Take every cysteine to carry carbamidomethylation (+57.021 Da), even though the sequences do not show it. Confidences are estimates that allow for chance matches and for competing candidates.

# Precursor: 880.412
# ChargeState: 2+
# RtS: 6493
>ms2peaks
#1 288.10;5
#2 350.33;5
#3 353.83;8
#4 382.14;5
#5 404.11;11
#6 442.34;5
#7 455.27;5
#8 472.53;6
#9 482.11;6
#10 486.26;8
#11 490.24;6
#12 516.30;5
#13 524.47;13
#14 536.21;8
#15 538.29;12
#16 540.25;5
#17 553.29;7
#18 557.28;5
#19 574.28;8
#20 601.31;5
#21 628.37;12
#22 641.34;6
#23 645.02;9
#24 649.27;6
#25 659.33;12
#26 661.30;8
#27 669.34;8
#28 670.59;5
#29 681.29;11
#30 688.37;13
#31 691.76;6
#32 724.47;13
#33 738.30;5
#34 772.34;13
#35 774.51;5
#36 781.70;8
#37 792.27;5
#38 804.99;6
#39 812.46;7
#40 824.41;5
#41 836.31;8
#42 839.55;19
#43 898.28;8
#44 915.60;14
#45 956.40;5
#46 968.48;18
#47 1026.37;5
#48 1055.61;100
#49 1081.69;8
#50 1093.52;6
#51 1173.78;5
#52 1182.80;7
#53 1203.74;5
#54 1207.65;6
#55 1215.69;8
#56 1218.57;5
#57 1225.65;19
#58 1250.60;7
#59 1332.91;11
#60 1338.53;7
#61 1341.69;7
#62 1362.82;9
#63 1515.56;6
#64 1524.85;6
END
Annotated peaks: 524.47 (y4), 724.47 (y6 +TV), 839.55 (y7 +D), 968.48 (y8 +E), 1055.61 (y9 +S), 1225.65 (y11 +GL), 792.27 (b8), 1207.65 (y11-H2O), 1524.85 (y14-NH3), 288.10 (b3-H2O), 574.28 (b6-H2O), 688.37 (b7-NH3), 774.51 (b8-H2O), 1218.57 (b12-H2O)
Possible sequences:
* MSSNDGLSEDTVTYIK, probability 0.90
Intensity explained: 39% | Backbone bonds with an ion: 6 of 15 | Order not shown by the fragments: M1-D5, G6-L7, T11-V12, T13-K16

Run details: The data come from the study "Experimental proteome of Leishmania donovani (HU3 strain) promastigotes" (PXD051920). Sample organism: Leishmania donovani. Enzyme used for proteolysis: trypsin. The mass spectrometer used for acquisition was LTQ Orbitrap Velos. Fragment m/z values are accurate only to about 0.5.